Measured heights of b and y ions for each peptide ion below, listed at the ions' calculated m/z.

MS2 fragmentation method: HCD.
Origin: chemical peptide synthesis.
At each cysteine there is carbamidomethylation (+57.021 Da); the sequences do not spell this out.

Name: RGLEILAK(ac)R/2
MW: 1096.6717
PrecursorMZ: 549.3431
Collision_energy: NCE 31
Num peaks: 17
175.1190 100 y1+
214.1299 5 b2+
327.2139 5 b3+
341.7159 2 b6++
345.2245 6 y2+
416.2616 11 y3+
456.2565 50 b4+
462.2873 2 b8++
529.3456 21 y4+
569.3406 28 b5+
642.4297 55 y5+
682.4246 46 b6+
753.4617 74 b7+
771.4723 25 y6+
884.5564 14 y7+
923.5673 72 b8+
941.5778 79 y8+

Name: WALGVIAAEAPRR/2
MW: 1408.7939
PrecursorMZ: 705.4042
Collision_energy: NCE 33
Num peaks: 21
175.1190 85 y1+
258.1237 100 b2+
371.2078 7 b3+
428.2292 19 b4+
428.2728 8 y3+
442.2591 10 y8++
499.3099 81 y4+
520.3040 32 y10++
527.2977 41 b5+
576.8460 70 y11++
612.3646 46 y12++
628.3525 7 y5+
640.3817 8 b6+
699.3896 26 y6+
770.4268 61 y7+
883.5108 69 y8+
982.5792 22 y9+
1039.6007 44 y10+
1152.6848 10 y11+
1223.7219 7 y12+
1235.6896 19 b12+

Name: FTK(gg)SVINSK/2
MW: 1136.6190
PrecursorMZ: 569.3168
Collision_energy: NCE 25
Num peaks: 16
147.1128 8 y1+
234.1448 23 y2+
249.1234 34 b2+
348.1878 43 y3+
445.2587 90 y7++
461.2718 31 y4+
491.2613 41 b3+
495.7826 86 y8++
578.2933 9 b4+
647.3723 100 y6+
677.3617 14 b5+
790.4457 23 b6+
889.5101 78 y7+
904.4887 11 b7+
990.5579 9 y8+
991.5207 8 b8+

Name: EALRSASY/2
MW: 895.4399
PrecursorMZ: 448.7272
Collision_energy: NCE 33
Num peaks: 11
182.0812 100 y1+
201.0870 4 b2+
269.1132 34 y2+
384.2060 2 y7++
470.2722 4 b4+
557.3042 5 b5+
583.2834 9 y5+
628.3413 11 b6+
696.3675 29 y6+
715.3734 19 b7+
767.4046 11 y7+

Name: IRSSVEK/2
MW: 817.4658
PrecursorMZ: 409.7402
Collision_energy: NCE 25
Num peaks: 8
147.1128 48 y1+
270.1924 2 b2+
276.1554 10 y2+
444.2565 9 b4+
543.3250 45 b5+
549.2878 5 y5+
672.3675 100 b6+
705.3890 3 y6+

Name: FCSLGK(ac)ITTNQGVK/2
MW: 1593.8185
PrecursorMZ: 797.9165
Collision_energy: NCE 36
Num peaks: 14
147.1128 16 y1+
246.1812 5 y2+
303.2027 24 y3+
308.1064 60 b2+
395.1384 36 b3+
431.2613 22 y4+
545.3042 38 y5+
646.3519 38 y6+
747.3995 100 y7+
860.4836 71 y8+
1030.5891 16 y9+
1087.6106 62 y10+
1200.6947 13 y11+
1287.7267 21 y12+

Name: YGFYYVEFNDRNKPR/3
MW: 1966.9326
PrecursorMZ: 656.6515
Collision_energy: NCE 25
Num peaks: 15
221.0921 18 b2+
335.7090 2 y5++
368.1605 21 b3+
450.2439 2 y7++
523.7781 7 y8++
531.2238 6 b4+
588.2994 17 y9++
637.8336 43 y10++
670.4107 2 y5+
694.2871 3 b5+
719.3653 100 y11++
793.3555 1 b6+
800.8970 94 y12++
874.4312 37 y13++
902.9419 51 y14++

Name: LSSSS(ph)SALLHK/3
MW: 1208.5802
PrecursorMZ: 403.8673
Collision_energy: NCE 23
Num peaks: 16
147.1128 13 y1+
201.1234 30 b2+
255.6736 3 y4++
284.1717 11 y2+
291.1921 1 y5++
334.7081 2 y6++
397.2558 13 y3+
418.2073 3 y7++
461.7233 4 y8++
505.2393 52 y9++
510.3398 11 y4+
548.7554 100 y10++
581.3770 3 y5+
668.4090 9 y6+
835.4073 2 y7+
922.4394 3 y8+

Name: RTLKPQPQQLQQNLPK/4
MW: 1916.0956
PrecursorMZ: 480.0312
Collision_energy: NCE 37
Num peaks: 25
147.1128 18 y1+
242.1537 6 b6+++
244.1656 100 y2+
250.1712 2 b4++
258.1561 3 b2+
274.5046 2 b7+++
298.6976 3 b5++
317.1908 1 b8+++
357.2496 13 y3+
362.7269 26 b6++
371.2401 23 b3+
411.2532 13 b7++
471.2926 13 y4+
475.2825 74 b8++
499.3351 20 b4+
539.3118 39 b9++
595.8538 13 b10++
597.3355 1 y10++
599.3511 23 y5+
659.8831 4 b11++
723.9124 2 b12++
724.4464 47 b6+
727.4097 20 y6+
840.4938 2 y7+
949.5578 3 b8+

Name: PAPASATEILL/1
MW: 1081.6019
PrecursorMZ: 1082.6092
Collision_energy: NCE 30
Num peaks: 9
169.0972 26 b2+
266.1499 58 b3+
337.1870 23 b4+
424.2191 49 b5+
495.2562 36 b6+
596.3038 17 b7+
725.3464 89 b8+
838.4305 100 b9+
951.5146 33 b10+

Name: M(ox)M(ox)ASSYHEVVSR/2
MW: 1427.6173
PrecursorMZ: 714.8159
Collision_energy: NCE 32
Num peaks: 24
175.1190 12 y1+
262.1510 24 y2+
295.0781 47 b2+
361.2194 28 y3+
363.6983 9 y6++
366.1152 15 b3+
445.2299 5 y7++
453.1472 9 b4+
460.2878 31 y4+
488.7460 9 y8++
532.2620 18 y9++
567.7805 30 y10++
589.3304 40 y5+
641.2982 16 y11++
726.3893 60 y6+
840.3015 2 b7+
889.4526 41 y7+
969.3441 5 b8+
976.4847 61 y8+
1063.5167 100 y9+
1068.4125 6 b9+
1134.5538 100 y10+
1167.4810 1 b10+
1281.5892 4 y11+

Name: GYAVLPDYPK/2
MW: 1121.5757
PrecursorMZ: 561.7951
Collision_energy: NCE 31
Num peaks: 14
147.1128 3 y1+
221.0921 64 b2+
244.1656 27 y2+
292.1292 71 b3+
310.1579 3 y5++
366.7000 7 y6++
391.1976 16 b4+
407.2289 19 y3+
504.2816 3 b5+
522.2559 4 y4+
619.3086 100 y5+
732.3926 73 y6+
831.4611 42 y7+
902.4982 51 y8+

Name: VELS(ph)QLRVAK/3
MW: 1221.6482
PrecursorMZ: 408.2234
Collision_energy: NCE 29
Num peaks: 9
147.1128 100 y1+
218.1499 32 y2+
229.1183 72 b2+
317.2183 16 y3+
441.2339 6 y7++
473.3195 31 y4+
586.4035 48 y5+
714.4621 29 y6+
881.4604 13 y7+

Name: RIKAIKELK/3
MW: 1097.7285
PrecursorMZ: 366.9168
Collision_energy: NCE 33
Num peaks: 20
147.1128 84 y1+
235.1659 48 b4++
259.1708 3 y4++
260.1969 70 y2+
270.1924 39 b2+
291.7079 7 b5++
315.7129 7 y5++
351.2314 5 y6++
355.7554 24 b6++
389.2395 42 y3+
398.2874 87 b3+
420.2767 53 b7++
469.3245 100 b4+
476.8188 18 b8++
517.3344 78 y4+
582.4086 50 b5+
630.4185 19 y5+
701.4556 11 y6+
710.5035 20 b6+
839.5461 16 b7+